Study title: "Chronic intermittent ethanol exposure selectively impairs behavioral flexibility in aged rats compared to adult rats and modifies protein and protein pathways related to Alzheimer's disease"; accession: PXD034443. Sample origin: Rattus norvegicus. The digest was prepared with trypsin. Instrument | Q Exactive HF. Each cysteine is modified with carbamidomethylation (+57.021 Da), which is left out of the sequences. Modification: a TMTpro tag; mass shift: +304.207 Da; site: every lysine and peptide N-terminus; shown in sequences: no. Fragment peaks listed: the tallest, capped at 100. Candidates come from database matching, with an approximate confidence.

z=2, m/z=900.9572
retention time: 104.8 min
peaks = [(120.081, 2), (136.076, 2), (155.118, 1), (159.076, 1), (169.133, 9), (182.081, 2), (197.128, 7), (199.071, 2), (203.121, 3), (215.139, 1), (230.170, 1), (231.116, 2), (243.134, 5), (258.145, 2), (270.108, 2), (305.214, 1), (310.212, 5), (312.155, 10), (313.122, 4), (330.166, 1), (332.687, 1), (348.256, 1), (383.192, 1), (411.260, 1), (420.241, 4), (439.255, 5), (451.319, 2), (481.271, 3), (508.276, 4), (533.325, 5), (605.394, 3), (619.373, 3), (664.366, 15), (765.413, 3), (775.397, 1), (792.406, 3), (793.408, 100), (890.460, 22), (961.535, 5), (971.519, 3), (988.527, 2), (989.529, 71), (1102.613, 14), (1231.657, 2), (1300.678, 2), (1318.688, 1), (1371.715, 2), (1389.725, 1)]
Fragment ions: 182.081 -> y1 +Y | 313.122 -> y2 +M | 420.241 -> b1 +D | 533.325 -> b2 +L | 664.366 -> b3 +M | 793.408 -> b4 +E | 890.460 -> b5 +P | 989.529 -> b6 +V | 1102.613 -> b7 +L | 1231.657 -> b8 +E | 1318.688 -> b9 +S | 1389.725 -> b10 +A | 775.397 -> b4-H2O | 971.519 -> b6-H2O | 1300.678 -> b9-H2O | 1371.715 -> b10-H2O | 765.413 -> a4 | 961.535 -> a6 | 159.076 -> SA internal | 169.133 -> PV-CO internal | 197.128 -> PV internal | 203.121 -> VM-CO internal | 215.139 -> LE-CO internal | 231.116 -> VM internal | 243.134 -> LE internal | 258.145 -> SAV internal | 310.212 -> PVL internal | 312.155 -> LES-H2O internal | 330.166 -> LES internal | 439.255 -> EPVL internal | 136.076 -> immonium Y | 305.214 -> cleaved tag
Sequence: DLMEPVLESAVMY
Match confidence: firm
Close rivals: n/a
Modifications: only the fixed ones | Elemental formula: C74[13C]7H130N14[15N]2O25S2 | Matched intensity: 90% | Bonds covered: 12 of 12 | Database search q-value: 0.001 | From protein: Rab effector MyRIP (Myrip, Q7TNY7) | Neutral mass: 1799.900 Da | Order not fixed by the main ion series: none